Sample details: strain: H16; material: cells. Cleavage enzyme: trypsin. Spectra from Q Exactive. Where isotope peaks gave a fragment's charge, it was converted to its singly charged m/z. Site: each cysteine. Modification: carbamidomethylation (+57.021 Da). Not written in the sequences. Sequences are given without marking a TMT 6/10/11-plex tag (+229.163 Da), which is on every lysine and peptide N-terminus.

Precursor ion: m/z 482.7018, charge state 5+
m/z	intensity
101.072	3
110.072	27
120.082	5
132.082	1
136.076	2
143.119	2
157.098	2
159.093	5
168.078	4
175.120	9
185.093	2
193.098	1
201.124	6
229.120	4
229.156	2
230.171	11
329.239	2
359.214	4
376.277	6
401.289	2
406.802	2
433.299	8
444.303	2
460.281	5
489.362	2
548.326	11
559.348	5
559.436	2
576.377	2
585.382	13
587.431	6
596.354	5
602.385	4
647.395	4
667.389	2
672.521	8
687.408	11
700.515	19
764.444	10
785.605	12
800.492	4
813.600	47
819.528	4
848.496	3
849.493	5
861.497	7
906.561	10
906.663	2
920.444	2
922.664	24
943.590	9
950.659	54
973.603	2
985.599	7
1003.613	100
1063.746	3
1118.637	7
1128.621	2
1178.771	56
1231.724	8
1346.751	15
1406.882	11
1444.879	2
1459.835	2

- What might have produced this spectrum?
  KIIHIDIDPSSISKR
Match probability: 99%

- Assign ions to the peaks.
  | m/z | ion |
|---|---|
| 110.072 | immonium H |
| 157.098 | int. PS-CO |
| 175.120 | y1 |
| 185.093 | int. PS |
| 201.124 | int. SI |
| 229.120 | int. ID |
| 230.171 | cleaved tag |
| 559.436 | a1 |
| 587.431 | b1 |
| 602.385 | y3-NH3 |
| 672.521 | a2 |
| 700.515 | b2 |
| 785.605 | a3 |
| 813.600 | b3 |
| 819.528 | y5 |
| 906.561 | y6 |
| 922.664 | a4 |
| 950.659 | b4 |
| 985.599 | y7-H2O |
| 1003.613 | y7 |
| 1063.746 | b5 |
| 1118.637 | y8 |
| 1178.771 | b6 |
| 1231.724 | y9 |
| 1346.751 | y10 |
| 1406.882 | b8 |
| 1459.835 | y11 |

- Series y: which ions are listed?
  y1, y5, y6, y7, y8, y9, y10 and y11.